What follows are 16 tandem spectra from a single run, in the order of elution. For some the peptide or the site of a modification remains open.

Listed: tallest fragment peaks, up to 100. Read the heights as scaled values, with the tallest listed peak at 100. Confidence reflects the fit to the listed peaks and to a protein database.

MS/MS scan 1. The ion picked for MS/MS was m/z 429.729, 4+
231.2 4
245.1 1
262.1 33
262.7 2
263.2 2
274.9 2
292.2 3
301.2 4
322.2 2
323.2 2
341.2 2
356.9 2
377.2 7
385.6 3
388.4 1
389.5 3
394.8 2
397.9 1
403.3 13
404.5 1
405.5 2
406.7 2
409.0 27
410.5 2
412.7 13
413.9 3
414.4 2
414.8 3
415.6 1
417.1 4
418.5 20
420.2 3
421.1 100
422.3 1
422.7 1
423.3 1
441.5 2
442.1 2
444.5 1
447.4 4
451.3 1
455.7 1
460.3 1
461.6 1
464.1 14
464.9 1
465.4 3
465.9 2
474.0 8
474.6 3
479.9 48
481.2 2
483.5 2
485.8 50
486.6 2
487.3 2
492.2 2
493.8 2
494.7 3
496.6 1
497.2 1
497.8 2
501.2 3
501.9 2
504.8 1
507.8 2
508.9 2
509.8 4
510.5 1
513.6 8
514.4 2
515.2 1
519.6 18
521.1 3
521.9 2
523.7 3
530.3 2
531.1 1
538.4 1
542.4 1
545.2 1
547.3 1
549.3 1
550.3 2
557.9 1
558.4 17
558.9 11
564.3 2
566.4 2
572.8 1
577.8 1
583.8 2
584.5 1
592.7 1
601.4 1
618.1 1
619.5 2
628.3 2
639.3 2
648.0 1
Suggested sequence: [+304.2071]-RPVLC[+57.0215]ANHSDSR (prob. 98%)
Source protein: Beta-crystallin A2 (Cryba2, Q9JJV1); Protein's organism: Mus musculus; Observed mass: 1714.887 Da
Fragment annotation: 262.1 = y2; 377.2 = y3; 418.5 = b8(3+); 464.1 = y4; 485.8 = b10(3+); 558.4 = b2 or b7(2+)

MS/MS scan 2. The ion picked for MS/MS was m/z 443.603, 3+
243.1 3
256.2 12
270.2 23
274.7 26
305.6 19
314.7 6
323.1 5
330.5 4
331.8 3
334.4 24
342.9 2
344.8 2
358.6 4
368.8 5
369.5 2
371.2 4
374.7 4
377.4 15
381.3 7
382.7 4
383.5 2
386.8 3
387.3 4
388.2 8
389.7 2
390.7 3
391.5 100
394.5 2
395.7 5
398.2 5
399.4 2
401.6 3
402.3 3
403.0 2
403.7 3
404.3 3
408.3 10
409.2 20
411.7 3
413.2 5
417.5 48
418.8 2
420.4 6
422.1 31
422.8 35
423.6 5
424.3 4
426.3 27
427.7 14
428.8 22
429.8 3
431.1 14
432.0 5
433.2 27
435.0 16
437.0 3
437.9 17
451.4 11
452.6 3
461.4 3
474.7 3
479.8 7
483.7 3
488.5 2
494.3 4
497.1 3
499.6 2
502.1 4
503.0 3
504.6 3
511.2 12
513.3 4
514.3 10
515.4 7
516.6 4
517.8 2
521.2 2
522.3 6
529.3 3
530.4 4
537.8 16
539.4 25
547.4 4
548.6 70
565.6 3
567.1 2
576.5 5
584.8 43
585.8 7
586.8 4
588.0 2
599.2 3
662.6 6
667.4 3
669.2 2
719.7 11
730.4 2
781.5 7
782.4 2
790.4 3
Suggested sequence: [+304.2071]-PHAGNPK[+304.2071] (prob. 95%)
Observed mass: 1327.787 Da
Fragment annotation: 334.4 = b4(2+); 391.5 = b5(2+); 431.1 = b6-H2O(2+); 437.9 = p-H2O(3+); 451.4 = y1; 452.6 = y1+i; 539.4 = b2; 548.6 = y2; 662.6 = y3; 719.7 = y4; 781.5 = b5; 782.4 = b5+i

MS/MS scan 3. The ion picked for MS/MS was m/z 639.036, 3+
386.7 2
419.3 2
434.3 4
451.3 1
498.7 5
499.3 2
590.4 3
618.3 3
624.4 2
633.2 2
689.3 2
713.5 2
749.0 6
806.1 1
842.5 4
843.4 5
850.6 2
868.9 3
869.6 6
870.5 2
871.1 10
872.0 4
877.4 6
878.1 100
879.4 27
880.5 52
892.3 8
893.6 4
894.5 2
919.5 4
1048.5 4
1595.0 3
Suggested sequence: [+304.2071]-NAGAATEEFIK[+304.2071]R (prob. 90%)
Source protein: Fructose-bisphosphate aldolase C (Aldoc, P05063); Protein's organism: Mus musculus; Observed mass: 1914.086 Da
Fragment annotation: 419.3 = b1; 434.3 = y4(2+); 498.7 = y5(2+); 618.3 = b4; 689.3 = b5; 749.0 = y11(2+); 871.1 = b11(2+); 919.5 = b7; 1048.5 = b8

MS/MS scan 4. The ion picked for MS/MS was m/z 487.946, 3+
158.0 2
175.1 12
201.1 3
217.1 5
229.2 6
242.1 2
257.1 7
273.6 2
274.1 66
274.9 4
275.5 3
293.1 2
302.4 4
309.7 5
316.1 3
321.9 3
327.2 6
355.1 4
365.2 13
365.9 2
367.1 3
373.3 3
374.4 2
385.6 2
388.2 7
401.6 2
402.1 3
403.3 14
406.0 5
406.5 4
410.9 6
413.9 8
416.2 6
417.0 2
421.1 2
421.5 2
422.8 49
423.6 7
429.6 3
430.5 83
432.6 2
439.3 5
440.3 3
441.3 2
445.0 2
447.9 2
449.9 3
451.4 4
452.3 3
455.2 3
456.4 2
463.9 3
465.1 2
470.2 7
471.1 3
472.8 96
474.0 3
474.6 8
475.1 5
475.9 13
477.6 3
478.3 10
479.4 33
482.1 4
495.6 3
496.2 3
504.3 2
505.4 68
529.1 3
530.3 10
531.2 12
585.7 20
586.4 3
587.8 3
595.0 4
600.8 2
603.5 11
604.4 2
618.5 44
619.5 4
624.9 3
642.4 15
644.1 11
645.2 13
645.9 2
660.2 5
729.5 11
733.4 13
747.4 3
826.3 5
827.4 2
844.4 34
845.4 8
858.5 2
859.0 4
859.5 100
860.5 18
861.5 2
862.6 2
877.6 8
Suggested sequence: [+304.2071]-TVLDSGIS[-18.0106]EVR (prob. 85%)
Source protein: Isoform 2 of Alpha-crystallin A chain (Cryaa, P24622-2); Protein's organism: Mus musculus; Observed mass: 1460.816 Da
Fragment annotation: 175.1 = y1; 274.1 = y2; 365.2 = y7(2+); 403.3 = y3; 413.9 = y8-H2O(2+); 422.8 = y8(2+); 430.5 = b6-H2O(2+); 479.4 = y9(2+); 505.4 = b2; 530.3 = b8(2+); 618.5 = b3; 619.5 = b3+i; 642.4 = y6; 729.5 = y7; 733.4 = b4; 844.4 = y8; 845.4 = y8+i; 877.6 = b6

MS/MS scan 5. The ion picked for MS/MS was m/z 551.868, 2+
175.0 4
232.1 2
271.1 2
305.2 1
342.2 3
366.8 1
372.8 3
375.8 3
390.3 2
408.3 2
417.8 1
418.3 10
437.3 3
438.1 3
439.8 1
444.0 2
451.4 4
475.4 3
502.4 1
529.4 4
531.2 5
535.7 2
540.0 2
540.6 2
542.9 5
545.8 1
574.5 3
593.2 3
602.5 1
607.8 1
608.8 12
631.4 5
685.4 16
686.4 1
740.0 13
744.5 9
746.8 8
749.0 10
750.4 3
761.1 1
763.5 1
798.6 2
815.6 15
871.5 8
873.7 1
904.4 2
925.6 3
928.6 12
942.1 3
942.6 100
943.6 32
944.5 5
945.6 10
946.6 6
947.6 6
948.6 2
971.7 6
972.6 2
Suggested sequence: [+304.2071]-LGVGLALR (prob. 98%)
Source protein: Fatty acid-binding protein 5 (Fabp5, Q05816); Protein's organism: Mus musculus; Observed mass: 1101.721 Da
Fragment annotation: 342.2 = y3-NH3; 390.3 = a1; 418.3 = b1; 475.4 = b2; 529.4 = y5; 542.9 = p-H2O(2+); 574.5 = b3; 631.4 = b4; 685.4 = y7; 686.4 = y7+i; 744.5 = b5; 815.6 = b6; 928.6 = b7

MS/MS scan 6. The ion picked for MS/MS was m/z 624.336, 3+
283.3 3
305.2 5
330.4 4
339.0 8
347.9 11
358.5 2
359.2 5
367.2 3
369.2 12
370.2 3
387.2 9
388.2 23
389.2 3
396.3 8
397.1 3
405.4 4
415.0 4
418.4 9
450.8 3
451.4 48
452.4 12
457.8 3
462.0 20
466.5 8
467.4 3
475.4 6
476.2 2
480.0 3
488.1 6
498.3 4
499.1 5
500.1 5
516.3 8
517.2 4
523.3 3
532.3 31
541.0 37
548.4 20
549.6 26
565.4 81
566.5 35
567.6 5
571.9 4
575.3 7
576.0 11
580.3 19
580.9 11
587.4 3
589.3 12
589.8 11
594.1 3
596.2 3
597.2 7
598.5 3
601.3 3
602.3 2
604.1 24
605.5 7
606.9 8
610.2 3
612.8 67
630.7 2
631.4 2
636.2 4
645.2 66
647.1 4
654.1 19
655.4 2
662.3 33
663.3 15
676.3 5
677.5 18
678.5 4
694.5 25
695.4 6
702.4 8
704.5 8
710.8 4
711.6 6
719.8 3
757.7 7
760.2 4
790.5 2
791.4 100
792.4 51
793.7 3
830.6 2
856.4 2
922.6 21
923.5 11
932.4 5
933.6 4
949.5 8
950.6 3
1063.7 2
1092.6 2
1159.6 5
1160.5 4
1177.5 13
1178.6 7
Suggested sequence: [+304.2071]-LMIEMDGT[-18.0106]ENK[+304.2071] (prob. 70%); or [+304.2071]-LMIEMD[-18.0106]GTENK[+304.2071] (prob. 20%)
Observed mass: 1869.986 Da
Fragment annotation for the first candidate: 347.9 = y3(2+); 418.4 = b1; 451.4 = y1; 452.4 = y1+i; 462.0 = b5(2+); 475.4 = y6(2+); 541.0 = y7(2+); 549.6 = b2; 565.4 = y2; 566.5 = y2+i; 580.3 = b8-H2O(2+); 589.3 = b8(2+); 645.2 = b9-H2O(2+); 654.1 = b9(2+); 677.5 = y3-NH3; 678.5 = y3-NH3+i; 694.5 = y3; 695.4 = y3+i; 791.4 = b4; 792.4 = b4+i; 922.6 = b5; 923.5 = b5+i; 949.5 = y6; 950.6 = y6+i; 1177.5 = b8; 1178.6 = b8+i

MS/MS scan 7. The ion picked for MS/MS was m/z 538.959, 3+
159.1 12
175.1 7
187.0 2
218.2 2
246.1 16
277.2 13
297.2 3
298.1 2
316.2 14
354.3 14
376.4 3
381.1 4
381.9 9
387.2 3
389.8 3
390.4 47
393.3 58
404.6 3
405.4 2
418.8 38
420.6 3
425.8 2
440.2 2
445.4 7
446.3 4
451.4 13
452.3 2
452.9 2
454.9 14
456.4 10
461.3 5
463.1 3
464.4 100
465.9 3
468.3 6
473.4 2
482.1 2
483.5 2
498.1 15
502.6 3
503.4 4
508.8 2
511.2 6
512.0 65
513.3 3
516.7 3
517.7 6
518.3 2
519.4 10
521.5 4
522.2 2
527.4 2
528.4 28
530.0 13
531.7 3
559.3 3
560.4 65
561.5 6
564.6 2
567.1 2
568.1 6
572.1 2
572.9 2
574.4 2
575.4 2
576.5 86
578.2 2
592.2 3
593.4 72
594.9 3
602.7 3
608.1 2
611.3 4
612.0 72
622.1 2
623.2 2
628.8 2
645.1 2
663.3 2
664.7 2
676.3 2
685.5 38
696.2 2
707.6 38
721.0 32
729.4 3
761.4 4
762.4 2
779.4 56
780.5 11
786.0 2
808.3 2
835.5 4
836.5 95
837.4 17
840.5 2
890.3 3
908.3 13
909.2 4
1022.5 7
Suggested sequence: [+304.2071]-VGVFEWEAFAR (prob. 99%)
Source protein: Phosphoglycerate kinase 1 (Pgk1, P09411); Protein's organism: Mus musculus; Observed mass: 1613.855 Da
Fragment annotation: 159.1 = immonium W; 175.1 = y1; 246.1 = y2; 297.2 = y5(2+); 354.3 = b4(2+); 390.4 = y6(2+); 393.3 = y3; 418.8 = b5(2+); 454.9 = y7(2+); 461.3 = b2; 464.4 = y4; 512.0 = b6(2+); 519.4 = y8-H2O(2+); 528.4 = y8(2+); 560.4 = b3; 561.5 = b3+i; 576.5 = b7(2+); 593.4 = y5; 612.0 = b8(2+); 685.5 = b9(2+); 707.6 = b4; 721.0 = b10(2+); 779.4 = y6; 780.5 = y6+i; 836.5 = b5; 837.4 = b5+i; 908.3 = y7; 909.2 = y7+i; 1022.5 = b6

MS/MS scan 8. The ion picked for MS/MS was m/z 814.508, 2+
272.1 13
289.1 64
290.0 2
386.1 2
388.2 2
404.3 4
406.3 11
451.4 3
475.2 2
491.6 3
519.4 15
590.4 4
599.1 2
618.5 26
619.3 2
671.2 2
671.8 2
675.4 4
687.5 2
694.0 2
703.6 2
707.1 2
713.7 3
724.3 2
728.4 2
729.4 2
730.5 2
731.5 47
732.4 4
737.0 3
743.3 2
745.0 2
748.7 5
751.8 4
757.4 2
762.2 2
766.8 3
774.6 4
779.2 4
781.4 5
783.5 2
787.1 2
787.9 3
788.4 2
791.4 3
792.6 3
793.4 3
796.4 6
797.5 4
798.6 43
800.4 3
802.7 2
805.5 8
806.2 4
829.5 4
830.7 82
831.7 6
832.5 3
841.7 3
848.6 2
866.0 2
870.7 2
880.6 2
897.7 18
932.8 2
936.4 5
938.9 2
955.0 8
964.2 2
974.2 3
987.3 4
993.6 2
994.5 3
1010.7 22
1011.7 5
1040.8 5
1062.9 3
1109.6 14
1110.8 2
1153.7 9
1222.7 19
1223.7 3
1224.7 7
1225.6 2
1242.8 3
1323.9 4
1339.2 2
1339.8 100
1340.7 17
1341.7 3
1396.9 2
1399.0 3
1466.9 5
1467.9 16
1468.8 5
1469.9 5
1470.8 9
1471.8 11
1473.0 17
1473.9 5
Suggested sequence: [+304.2071]-TLVLVPLLAN[+0.9840]NR (prob. 99%)
Source protein: S-arrestin (Sag, P20443); Protein's organism: Mus musculus; Observed mass: 1627.001 Da
Fragment annotation: 272.1 = y2-NH3; 289.1 = y2; 404.3 = y3; 406.3 = b1; 475.2 = y4; 519.4 = b2; 590.4 = a3; 618.5 = b3; 619.3 = b3+i; 703.6 = a4; 731.5 = b4; 732.4 = b4+i; 781.4 = y7-NH3; 798.6 = y7; 802.7 = a5; 805.5 = p-H2O(2+); 830.7 = b5; 831.7 = b5+i; 897.7 = y8; 1010.7 = y9; 1011.7 = y9+i; 1040.8 = b7; 1109.6 = y10; 1110.8 = y10+i; 1153.7 = b8; 1222.7 = y11; 1223.7 = y11+i; 1224.7 = b9; 1225.6 = b9+i; 1339.8 = b10; 1340.7 = b10+i

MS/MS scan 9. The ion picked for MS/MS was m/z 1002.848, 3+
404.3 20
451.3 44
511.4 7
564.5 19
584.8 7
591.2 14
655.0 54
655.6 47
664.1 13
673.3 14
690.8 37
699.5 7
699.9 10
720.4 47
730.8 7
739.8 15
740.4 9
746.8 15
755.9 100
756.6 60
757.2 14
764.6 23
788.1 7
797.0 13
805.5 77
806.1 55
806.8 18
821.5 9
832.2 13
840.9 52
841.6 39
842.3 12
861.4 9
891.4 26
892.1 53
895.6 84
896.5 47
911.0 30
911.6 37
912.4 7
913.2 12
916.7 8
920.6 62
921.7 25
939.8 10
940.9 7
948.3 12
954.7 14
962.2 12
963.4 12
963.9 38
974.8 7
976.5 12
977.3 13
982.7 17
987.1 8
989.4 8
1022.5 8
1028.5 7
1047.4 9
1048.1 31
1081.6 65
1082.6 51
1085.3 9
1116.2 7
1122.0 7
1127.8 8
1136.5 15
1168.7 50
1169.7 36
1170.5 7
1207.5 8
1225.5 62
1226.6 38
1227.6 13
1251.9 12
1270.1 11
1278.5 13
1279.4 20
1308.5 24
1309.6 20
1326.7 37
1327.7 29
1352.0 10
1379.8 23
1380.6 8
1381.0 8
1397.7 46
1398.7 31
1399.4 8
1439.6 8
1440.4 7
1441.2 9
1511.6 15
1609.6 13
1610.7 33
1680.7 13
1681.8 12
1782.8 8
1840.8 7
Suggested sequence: no peptide assigned
Observed mass: 3005.522 Da

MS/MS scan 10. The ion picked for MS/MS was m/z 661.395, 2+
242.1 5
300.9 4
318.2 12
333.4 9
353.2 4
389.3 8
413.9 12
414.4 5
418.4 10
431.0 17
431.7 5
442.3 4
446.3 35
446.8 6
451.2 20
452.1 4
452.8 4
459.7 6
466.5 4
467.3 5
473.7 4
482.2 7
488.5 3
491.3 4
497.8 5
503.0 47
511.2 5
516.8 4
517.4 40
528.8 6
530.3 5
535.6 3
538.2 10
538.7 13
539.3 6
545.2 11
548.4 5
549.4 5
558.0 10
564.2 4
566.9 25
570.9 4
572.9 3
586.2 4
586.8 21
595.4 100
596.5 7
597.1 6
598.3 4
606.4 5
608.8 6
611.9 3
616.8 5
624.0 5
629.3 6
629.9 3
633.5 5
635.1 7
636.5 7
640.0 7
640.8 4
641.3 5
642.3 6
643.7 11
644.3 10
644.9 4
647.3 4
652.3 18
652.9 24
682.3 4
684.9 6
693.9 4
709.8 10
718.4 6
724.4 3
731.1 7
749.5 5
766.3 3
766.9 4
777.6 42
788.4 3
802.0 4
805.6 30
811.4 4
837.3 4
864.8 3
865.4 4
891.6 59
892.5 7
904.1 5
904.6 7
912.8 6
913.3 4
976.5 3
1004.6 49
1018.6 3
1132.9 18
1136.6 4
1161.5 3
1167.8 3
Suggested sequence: [+304.2071]-LVFLNLQGN (prob. 99%)
Source protein: Geranylgeranyl transferase type-2 subunit alpha (Rabggta, Q9JHK4); Protein's organism: Mus musculus; Observed mass: 1320.775 Da
Fragment annotation: 318.2 = y3; 418.4 = b1; 431.0 = y4; 517.4 = b2; 545.2 = y5; 636.5 = a3; 641.3 = y6-NH3; 652.3 = p-H2O(2+); 777.6 = b4; 788.4 = y7-NH3; 805.6 = y7; 891.6 = b5; 892.5 = b5+i; 904.6 = y8; 1004.6 = b6; 1132.9 = b7

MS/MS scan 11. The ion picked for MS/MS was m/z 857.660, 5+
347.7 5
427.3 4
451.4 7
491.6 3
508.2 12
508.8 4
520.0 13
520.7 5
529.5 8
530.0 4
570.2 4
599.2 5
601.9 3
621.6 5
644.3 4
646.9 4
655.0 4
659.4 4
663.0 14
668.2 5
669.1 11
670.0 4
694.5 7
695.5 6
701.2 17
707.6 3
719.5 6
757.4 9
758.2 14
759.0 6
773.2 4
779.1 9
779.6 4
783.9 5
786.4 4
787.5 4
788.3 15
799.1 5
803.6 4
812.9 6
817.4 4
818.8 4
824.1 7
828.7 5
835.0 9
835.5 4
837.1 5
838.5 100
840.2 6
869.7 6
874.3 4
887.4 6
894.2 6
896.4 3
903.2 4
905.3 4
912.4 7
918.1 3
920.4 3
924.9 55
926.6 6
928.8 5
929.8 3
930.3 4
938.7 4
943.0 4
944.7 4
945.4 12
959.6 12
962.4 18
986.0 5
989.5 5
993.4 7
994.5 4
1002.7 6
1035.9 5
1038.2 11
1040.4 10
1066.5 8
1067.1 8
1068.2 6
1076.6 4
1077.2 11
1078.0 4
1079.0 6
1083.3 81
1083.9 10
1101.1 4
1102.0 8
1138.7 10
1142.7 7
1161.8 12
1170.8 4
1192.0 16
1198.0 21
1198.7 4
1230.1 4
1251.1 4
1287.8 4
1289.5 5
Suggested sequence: [+304.2071]-LLGLNELDDLLGK[+304.2071]ES[+79.9663]PSK[+304.2071]DSEPSC[+57.0215]WGK[+304.2071] (prob. 85%); or [+304.2071]-LLGLNELDDLLGK[+304.2071]ESPSK[+304.2071]DS[+79.9663]EPSC[+57.0215]WGK[+304.2071] (prob. 5%)
Source protein: Plakophilin-4 (Pkp4, Q68FH0); Protein's organism: Mus musculus; Observed mass: 4283.264 Da
Fragment annotation for the first candidate: 508.2 = y2; 701.2 = b4; 757.4 = b11(2+); 838.5 = p-H3PO4(5+); 924.9 = y16(3+); 962.4 = y17(3+); 1038.2 = y6 or y19(3+); 1040.4 = b7-NH3; 1067.1 = b14(2+); 1083.3 = b21(3+); 1101.1 = b15-H3PO4(2+)

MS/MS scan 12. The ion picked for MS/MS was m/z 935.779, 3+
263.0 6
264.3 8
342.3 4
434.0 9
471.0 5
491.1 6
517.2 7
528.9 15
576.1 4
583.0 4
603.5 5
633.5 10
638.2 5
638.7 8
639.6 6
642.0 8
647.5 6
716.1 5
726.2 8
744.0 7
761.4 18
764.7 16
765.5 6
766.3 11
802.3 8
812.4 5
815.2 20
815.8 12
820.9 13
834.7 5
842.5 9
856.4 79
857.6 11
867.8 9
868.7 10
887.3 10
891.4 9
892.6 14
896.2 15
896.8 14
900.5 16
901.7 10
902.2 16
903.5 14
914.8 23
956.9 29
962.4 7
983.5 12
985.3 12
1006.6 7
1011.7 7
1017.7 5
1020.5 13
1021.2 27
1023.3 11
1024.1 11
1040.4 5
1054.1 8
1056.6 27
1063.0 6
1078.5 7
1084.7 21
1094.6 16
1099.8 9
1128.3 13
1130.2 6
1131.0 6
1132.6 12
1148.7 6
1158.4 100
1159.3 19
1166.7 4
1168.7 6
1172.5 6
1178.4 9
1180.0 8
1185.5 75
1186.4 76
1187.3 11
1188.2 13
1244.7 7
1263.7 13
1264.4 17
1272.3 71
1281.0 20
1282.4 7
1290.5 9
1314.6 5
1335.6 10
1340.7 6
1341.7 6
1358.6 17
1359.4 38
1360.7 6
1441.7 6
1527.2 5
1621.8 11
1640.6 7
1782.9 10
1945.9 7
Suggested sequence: [+304.2071]-MYTDIQEPMLNAAQEQFGGNPF (prob. 90%)
Observed mass: 2804.315 Da
Fragment annotation: 263.0 = y2; 434.0 = y4; 491.1 = y5; 528.9 = b6(2+); 638.2 = y6; 766.3 = y7; 815.2 = b4; 820.9 = b11(2+); 856.4 = b12(2+); 900.5 = a5; 1020.5 = b15(2+); 1023.3 = y9; 1056.6 = b6; 1084.7 = b16(2+); 1094.6 = y10; 1158.4 = b17(2+); 1185.5 = b7; 1186.4 = b18(2+); 1272.3 = b20(2+); 1782.9 = b13

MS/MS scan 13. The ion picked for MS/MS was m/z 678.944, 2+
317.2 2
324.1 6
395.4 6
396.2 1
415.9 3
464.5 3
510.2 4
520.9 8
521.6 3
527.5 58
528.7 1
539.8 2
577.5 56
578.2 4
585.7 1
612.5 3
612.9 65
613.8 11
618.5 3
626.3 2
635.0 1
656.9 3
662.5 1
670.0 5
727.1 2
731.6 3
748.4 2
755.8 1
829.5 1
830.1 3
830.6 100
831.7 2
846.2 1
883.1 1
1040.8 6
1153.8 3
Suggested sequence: [+304.2071]-TLVLVPLLAN (prob. 99%)
Source protein: S-arrestin (Sag, P20443); Protein's organism: Mus musculus; Observed mass: 1355.873 Da
Fragment annotation: 317.2 = y3; 527.5 = y5; 618.5 = b3; 626.3 = y6; 670.0 = p-H2O(2+); 731.6 = b4; 830.6 = b5; 831.7 = b5+i; 1040.8 = b7; 1153.8 = b8

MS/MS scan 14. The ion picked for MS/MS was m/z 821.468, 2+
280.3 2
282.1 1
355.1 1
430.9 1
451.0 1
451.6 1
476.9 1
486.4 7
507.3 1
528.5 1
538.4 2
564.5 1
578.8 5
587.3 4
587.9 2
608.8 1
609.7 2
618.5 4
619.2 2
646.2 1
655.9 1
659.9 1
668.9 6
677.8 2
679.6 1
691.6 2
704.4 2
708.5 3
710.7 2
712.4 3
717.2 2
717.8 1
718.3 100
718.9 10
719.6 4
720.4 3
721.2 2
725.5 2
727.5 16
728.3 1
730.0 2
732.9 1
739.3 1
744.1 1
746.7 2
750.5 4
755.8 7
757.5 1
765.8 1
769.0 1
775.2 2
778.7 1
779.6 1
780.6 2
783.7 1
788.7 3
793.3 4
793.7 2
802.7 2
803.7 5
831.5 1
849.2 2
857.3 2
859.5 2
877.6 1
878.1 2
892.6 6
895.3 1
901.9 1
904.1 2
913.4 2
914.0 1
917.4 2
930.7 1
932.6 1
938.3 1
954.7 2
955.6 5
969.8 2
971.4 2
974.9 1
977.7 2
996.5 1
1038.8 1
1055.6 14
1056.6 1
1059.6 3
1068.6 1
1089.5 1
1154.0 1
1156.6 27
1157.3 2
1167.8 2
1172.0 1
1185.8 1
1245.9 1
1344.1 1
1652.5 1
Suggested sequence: [+304.2071]-FMPIVYTPTVGL (prob. 80%)
Observed mass: 1640.921 Da
Fragment annotation: 486.4 = y5; 587.3 = y6; 750.5 = y7; 793.3 = b4; 892.6 = b5; 1055.6 = b6; 1056.6 = b6+i; 1059.6 = y10; 1156.6 = b7

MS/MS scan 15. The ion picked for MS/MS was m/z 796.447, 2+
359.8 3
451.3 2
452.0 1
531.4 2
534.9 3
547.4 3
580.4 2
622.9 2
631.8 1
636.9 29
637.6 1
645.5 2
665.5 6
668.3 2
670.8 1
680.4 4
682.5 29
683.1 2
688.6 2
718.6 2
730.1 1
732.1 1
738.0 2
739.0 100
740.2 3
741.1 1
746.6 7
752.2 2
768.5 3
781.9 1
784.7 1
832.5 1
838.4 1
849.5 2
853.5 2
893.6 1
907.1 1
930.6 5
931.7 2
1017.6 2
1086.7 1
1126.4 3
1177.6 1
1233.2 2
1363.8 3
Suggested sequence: [+304.2071]-LAGVTALSC[+57.0215]WLP (prob. 90%)
Source protein: Acyl-protein thioesterase 1 (Lypla1, P97823); Protein's organism: Mus musculus; Observed mass: 1590.879 Da
Fragment annotation: 682.5 = b10(2+); 746.6 = b5; 930.6 = b7; 931.7 = b7+i; 1363.8 = b10

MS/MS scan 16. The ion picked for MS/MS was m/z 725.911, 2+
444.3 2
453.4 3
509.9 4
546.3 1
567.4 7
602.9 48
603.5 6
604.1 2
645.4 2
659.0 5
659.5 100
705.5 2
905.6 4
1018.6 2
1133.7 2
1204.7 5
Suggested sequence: [+304.2071]-TLWTVLDAID (prob. 90%)
Source protein: Phosphoglycerate mutase 1 (Pgam1, Q9DBJ1); Protein's organism: Mus musculus; Observed mass: 1449.807 Da
Fragment annotation: 546.3 = y5; 705.5 = b3; 905.6 = b5; 1018.6 = b6; 1133.7 = b7; 1204.7 = b8

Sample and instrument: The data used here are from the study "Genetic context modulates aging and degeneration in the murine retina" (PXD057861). The sample comes from Mus musculus. Sample details: material: retina; mixed conditions: nine mouse strains at 4, 12 and 18 months, both sexes, plus pooled carrier channel. Proteolytic enzyme: trypsin. The spectra come from Orbitrap Eclipse, and fragmentation was by CID. The fragment scans are low resolution (about ±0.5 m/z).